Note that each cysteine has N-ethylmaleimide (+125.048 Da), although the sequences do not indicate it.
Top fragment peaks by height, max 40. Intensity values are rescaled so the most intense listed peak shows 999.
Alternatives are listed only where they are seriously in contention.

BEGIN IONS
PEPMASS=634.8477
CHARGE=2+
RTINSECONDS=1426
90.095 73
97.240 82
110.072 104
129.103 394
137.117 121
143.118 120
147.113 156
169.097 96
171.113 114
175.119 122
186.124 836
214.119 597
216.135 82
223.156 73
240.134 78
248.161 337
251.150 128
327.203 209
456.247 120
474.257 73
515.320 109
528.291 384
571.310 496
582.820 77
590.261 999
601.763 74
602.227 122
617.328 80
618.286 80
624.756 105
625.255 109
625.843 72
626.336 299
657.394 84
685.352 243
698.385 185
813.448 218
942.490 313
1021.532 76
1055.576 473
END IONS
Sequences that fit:
- NVLEKNPPETK (99%)
Elemental formula: C55H93N15O19; Calculated mass: 1267.6772 Da; Precursor error: +2.9 ppm; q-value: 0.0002; From protein: Carnitine O-Acetyl-Transferase, isoform A (CRAT, Q9VI16); Residues: 649-659; Measured neutral mass: 1267.681 Da
Annotated peaks: 186.12 a2 | 214.12 b2 | 571.31 y5 | 1055.58 y9 | 129.10 y1-H2O | 528.29 y9^2 | 248.16 y2 | 942.49 y8 | 626.34 prec-NH3^2 | 685.35 y6 | 813.45 y7 | 327.20 b3 | 698.39 b6 | 147.11 y1 | 456.25 b4 | 1021.53 b9 | 474.26 y4 | 625.84 prec-H2O^2

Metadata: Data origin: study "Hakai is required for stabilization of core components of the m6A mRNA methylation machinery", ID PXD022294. Sample origin: Drosophila melanogaster. Recorded for this sample: strain: S2R+; material: cells; silac mix: Hakai knockdown (heavy) vs lacZ control knockdown (light), forward. Enzyme used for proteolysis: trypsin. Instrument: Q Exactive Plus, HCD.